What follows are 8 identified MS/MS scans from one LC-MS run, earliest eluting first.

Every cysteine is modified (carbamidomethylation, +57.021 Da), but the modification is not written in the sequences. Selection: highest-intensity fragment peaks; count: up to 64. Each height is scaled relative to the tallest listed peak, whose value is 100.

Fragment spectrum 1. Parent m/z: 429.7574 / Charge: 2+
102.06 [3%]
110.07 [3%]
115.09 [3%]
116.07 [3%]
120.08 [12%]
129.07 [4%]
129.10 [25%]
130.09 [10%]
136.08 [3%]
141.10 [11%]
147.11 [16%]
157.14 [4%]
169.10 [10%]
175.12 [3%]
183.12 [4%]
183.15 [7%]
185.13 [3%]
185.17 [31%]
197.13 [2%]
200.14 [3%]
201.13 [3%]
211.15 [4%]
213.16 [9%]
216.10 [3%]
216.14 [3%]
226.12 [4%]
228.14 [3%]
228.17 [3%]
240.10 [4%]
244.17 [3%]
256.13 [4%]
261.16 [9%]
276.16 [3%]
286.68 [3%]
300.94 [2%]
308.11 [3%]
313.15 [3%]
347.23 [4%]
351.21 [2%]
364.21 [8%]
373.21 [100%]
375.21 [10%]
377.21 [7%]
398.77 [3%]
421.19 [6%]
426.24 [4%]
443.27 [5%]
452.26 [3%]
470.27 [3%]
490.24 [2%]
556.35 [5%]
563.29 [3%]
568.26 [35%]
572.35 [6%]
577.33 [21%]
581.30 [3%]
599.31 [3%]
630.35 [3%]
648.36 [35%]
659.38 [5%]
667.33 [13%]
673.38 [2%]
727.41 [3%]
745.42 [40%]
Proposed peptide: IPASLTEK, probability 99%
Elemental formula: C38H67N9O13 | Bond coverage: 6 of 7
Explained peaks: 147.11 (y1+), 276.16 (y2+), 377.21 (y3+), 577.33 (y5+), 648.36 (y6+), 745.42 (y7+), 373.21 (y7++), 211.15 (b2+), 129.10 (y1-H2O+), 130.09 (y1-NH3+), 727.41 (y7-H2O+), 364.21 (y7-H2O++), 351.21 (b4-H2O+), 183.15 (a2+), 141.10 (PA-CO internal), 169.10 (PA internal), 183.12 (SL-H2O internal), 201.13 (SL internal), 256.13 (PAS internal), 470.27 (PASLT internal), 102.06 (imm E)
Probable co-eluting peptide: KVSQLASPQSLK, charge 3, m/z 429.26; its peaks: 228.17 (b2+), 347.23 (y3+), 443.27 (b4+), 556.35 (b5+), 572.35 (y5+), 659.38 (y6+)

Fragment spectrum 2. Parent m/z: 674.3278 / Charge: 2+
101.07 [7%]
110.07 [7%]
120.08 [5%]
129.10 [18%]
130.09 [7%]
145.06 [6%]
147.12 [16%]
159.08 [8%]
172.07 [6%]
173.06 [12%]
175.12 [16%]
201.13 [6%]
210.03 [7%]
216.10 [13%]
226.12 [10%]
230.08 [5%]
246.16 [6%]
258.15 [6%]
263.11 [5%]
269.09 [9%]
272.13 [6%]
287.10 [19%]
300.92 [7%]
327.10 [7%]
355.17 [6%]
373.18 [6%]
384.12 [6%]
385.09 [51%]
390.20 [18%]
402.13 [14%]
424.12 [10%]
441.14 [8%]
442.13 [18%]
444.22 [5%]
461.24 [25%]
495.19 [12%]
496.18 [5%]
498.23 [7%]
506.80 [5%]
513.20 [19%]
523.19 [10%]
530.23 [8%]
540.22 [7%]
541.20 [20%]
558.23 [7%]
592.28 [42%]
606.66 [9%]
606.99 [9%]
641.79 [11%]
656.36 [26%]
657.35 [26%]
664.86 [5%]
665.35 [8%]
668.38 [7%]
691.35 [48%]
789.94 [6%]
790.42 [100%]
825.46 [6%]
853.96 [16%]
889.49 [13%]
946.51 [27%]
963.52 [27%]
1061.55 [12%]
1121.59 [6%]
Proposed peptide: DGNDGVVVMANEK, probability 90%
Elemental formula: C54H90N16O22S | Bond coverage: 10 of 12
Explained peaks: 147.12 (y1+), 390.20 (y3+), 461.24 (y4+), 592.28 (y5+), 691.35 (y6+), 790.42 (y7+), 889.49 (y8+), 946.51 (y9+), 1061.55 (y10+), 173.06 (b2+), 287.10 (b3+), 402.13 (b4+), 558.23 (b6+), 129.10 (y1-H2O+), 130.09 (y1-NH3+), 258.15 (y2-H2O+), 373.18 (y3-NH3+), 444.22 (y4-NH3+), 269.09 (b3-H2O+), 384.12 (b4-H2O+), 441.14 (b5-H2O+), 442.13 (b5-NH3+), 540.22 (b6-H2O+), 541.20 (b6-NH3+), 145.06 (a2+), 530.23 (a6+), 172.07 (GN internal), 230.08 (ND internal), 272.13 (DGV internal)

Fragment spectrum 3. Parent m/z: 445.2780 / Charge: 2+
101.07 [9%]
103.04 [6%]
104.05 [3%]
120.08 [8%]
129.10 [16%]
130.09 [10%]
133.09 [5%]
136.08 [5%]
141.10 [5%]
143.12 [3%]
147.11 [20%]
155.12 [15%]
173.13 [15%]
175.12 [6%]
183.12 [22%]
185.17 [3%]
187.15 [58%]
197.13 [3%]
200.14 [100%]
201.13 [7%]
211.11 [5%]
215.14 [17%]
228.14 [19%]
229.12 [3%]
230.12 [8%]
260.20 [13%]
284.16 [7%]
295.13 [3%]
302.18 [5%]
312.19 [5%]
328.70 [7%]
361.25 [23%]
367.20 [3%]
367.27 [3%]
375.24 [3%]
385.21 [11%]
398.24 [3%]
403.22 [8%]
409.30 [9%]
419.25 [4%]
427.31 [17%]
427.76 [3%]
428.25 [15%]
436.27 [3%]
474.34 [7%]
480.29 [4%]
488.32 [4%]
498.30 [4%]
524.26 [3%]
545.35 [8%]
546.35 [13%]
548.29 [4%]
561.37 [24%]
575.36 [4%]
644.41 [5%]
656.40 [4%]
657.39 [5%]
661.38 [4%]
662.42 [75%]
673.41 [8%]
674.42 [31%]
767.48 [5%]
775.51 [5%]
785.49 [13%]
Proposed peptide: NLTSITLK, probability 99%
Elemental formula: C39H72N10O13 | Bond coverage: 7 of 7
Explained peaks: 147.11 (y1+), 260.20 (y2+), 361.25 (y3+), 474.34 (y4+), 561.37 (y5+), 662.42 (y6+), 775.51 (y7+), 228.14 (b2+), 129.10 (y1-H2O+), 130.09 (y1-NH3+), 644.41 (y6-H2O+), 211.11 (b2-NH3+), 200.14 (a2+), 436.27 (precursor-H2O++), 173.13 (SI-CO internal), 183.12 (SI-H2O internal), 187.15 (LT-CO internal), 197.13 (LT-H2O internal), 201.13 (SI internal), 215.14 (LT internal), 284.16 (LTS-H2O internal), 302.18 (LTS internal), 403.22 (TSIT internal)

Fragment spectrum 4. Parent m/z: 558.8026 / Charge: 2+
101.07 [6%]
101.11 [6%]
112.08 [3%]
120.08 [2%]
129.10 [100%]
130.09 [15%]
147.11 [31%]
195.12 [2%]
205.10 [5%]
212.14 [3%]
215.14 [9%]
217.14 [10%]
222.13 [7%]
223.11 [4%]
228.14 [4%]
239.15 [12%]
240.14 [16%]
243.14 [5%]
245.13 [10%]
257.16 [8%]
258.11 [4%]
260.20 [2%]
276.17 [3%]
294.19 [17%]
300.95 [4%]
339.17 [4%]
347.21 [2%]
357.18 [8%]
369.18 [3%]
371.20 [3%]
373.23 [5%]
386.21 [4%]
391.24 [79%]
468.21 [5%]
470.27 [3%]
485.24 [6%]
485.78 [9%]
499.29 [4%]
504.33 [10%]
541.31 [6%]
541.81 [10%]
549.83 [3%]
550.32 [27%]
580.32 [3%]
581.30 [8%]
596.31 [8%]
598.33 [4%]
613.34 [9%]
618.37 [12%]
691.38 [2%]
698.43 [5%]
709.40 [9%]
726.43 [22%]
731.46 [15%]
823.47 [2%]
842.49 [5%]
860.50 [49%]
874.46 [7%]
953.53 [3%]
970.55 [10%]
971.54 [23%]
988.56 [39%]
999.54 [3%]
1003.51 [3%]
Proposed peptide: LENELEELK, probability 90%
Elemental formula: C48H81N11O19 | Bond coverage: 5 of 8
Explained peaks: 147.11 (y1+), 260.20 (y2+), 874.46 (y7+), 1003.51 (y8+), 243.14 (b2+), 357.18 (b3+), 129.10 (y1-H2O+), 130.09 (y1-NH3+), 339.17 (b3-H2O+), 468.21 (b4-H2O+), 581.30 (b5-H2O+), 215.14 (a2+), 101.11 (imm K)

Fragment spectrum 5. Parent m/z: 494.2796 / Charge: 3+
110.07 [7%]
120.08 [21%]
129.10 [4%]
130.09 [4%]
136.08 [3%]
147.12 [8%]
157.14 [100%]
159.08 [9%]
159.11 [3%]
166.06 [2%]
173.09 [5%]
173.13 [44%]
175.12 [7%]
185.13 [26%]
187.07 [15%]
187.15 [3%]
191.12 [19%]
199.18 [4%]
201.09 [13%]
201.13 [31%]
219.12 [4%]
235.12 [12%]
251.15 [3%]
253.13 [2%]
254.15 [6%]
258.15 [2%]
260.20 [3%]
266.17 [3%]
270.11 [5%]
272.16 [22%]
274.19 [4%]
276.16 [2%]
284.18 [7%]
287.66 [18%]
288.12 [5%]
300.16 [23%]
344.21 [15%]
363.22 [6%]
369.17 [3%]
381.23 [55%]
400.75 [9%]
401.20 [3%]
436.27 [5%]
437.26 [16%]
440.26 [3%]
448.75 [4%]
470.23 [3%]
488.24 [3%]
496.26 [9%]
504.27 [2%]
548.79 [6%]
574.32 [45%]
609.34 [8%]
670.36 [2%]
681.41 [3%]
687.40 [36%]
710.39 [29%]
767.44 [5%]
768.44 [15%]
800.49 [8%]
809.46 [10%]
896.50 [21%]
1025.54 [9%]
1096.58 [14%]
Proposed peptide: AISLAESVTIDPHK, probability 99%
Elemental formula: C65H109N17O22 | Bond coverage: 12 of 13
Explained peaks: 147.12 (y1+), 284.18 (y2+), 381.23 (y3+), 191.12 (y3++), 496.26 (y4+), 609.34 (y5+), 710.39 (y6+), 809.46 (y7+), 896.50 (y8+), 448.75 (y8++), 1025.54 (y9+), 1096.58 (y10+), 548.79 (y10++), 185.13 (b2+), 272.16 (b3+), 129.10 (y1-H2O+), 130.09 (y1-NH3+), 266.17 (y2-H2O+), 363.22 (y3-H2O+), 504.27 (y9-H2O++), 254.15 (b3-H2O+), 157.14 (a2+), 173.09 (AE-CO internal), 173.13 (IS-CO internal), 201.09 (AE internal), 201.13 (IS internal), 235.12 (PH internal), 270.11 (AES-H2O internal), 288.12 (AES internal), 110.07 (imm H)

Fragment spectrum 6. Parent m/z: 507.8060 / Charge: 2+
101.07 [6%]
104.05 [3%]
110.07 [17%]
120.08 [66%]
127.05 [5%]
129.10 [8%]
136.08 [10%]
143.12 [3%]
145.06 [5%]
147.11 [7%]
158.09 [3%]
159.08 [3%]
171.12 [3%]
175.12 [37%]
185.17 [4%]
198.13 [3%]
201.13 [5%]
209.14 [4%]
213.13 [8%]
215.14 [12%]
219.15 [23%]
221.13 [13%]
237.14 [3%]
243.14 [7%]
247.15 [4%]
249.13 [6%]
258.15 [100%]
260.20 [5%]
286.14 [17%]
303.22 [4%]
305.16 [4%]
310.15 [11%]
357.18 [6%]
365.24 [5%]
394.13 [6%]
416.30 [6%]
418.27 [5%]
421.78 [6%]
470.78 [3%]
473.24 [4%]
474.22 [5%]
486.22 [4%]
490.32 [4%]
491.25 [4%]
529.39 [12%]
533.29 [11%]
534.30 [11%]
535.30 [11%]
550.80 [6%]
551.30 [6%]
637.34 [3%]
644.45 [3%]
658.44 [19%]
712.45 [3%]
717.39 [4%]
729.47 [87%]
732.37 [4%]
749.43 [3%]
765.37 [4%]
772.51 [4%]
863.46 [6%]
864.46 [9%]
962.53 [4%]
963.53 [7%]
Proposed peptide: LAGDEIKIR, probability 90%
Elemental formula: C44H79N13O14 | Bond coverage: 4 of 8
Explained peaks: 175.12 (y1+), 416.30 (y3+), 529.39 (y4+), 658.44 (y5+), 357.18 (b4+), 486.22 (b5+), 158.09 (y1-NH3+)

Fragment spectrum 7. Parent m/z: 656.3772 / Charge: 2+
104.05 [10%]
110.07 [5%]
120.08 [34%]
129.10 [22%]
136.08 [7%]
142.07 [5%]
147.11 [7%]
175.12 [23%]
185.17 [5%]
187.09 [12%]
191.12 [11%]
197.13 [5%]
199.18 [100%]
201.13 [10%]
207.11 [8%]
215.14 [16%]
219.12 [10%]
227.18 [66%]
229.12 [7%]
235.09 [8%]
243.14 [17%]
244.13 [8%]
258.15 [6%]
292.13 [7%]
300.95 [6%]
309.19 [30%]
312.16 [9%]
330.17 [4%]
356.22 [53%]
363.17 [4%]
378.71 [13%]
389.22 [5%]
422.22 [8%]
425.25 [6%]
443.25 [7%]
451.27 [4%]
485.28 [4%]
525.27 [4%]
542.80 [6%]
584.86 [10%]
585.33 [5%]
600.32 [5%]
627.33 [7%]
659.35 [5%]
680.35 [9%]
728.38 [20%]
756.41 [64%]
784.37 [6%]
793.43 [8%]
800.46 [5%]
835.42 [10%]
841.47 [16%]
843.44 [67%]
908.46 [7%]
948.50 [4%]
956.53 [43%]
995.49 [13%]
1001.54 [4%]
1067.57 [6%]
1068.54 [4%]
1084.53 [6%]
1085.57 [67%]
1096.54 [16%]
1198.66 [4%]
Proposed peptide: IIEISPNGVVDR, probability 99%
Elemental formula: C57H98N16O19 | Bond coverage: 8 of 11
Explained peaks: 175.12 (y1+), 389.22 (y3+), 659.35 (y6+), 756.41 (y7+), 378.71 (y7++), 843.44 (y8+), 422.22 (y8++), 956.53 (y9+), 1085.57 (y10+), 1198.66 (y11+), 227.18 (b2+), 356.22 (b3+), 1068.54 (y10-NH3+), 199.18 (a2+), 201.13 (IS internal), 215.14 (IE-CO internal), 243.14 (IE internal), 312.16 (EIS-H2O internal), 330.17 (EIS internal), 443.25 (IEIS internal)
Probable co-eluting peptide: IDDKLTTGFFR, charge 2, m/z 656.86; its peaks: 229.12 (b2+), 585.33 (b5+), 627.33 (y5+), 728.38 (y6+), 841.47 (y7+)

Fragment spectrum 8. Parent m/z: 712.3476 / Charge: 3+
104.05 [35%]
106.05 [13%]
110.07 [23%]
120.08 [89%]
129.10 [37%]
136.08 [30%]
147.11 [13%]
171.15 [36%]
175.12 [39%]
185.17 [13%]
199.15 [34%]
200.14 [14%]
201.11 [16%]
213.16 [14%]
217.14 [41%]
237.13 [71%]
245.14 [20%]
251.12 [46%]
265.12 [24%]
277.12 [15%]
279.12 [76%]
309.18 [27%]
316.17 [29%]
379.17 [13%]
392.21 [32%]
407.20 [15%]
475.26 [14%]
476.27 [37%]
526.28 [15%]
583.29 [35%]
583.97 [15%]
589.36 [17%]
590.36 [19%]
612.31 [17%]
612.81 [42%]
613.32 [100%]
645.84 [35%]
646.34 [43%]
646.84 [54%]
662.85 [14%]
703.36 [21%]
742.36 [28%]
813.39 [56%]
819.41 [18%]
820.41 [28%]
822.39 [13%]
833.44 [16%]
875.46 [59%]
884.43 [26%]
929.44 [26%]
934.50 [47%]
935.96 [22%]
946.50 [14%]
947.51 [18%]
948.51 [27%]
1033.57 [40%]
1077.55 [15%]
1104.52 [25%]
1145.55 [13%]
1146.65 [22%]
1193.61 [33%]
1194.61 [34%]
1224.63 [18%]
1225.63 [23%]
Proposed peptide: TYNIDHFVNFAAESHVDR, probability 99%
Elemental formula: C95H135N27O30 | Bond coverage: 11 of 17
Explained peaks: 175.12 (y1+), 526.28 (y4+), 613.32 (y5+), 742.36 (y6+), 813.39 (y7+), 407.20 (y7++), 884.43 (y8+), 1145.55 (y10+), 822.39 (y14++), 935.96 (y16++), 265.12 (b2+), 379.17 (b3+), 1104.52 (b9+), 237.13 (a2+), 110.07 (imm H), 120.08 (imm F), 136.08 (imm Y)
Probable co-eluting peptide: MFIVTNTIQTEK, charge 2, m/z 712.89; its peaks: 147.11 (y1+), 279.12 (b2+), 392.21 (b3+), 833.44 (y7+), 934.50 (y8+), 1033.57 (y9+), 1146.65 (y10+)

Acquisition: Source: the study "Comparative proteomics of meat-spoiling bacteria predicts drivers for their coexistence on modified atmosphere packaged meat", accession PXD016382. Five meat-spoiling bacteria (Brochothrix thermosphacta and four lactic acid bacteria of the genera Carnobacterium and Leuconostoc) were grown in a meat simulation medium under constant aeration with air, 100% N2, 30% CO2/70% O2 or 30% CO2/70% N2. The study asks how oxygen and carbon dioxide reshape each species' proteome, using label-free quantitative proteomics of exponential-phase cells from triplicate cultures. Sample details: material: bacterial cells; medium: meat simulation medium; time: exponential growth phase. Protease used: trypsin. The mass spectrometer used was Q Exactive HF-X, with HCD as the fragmentation method.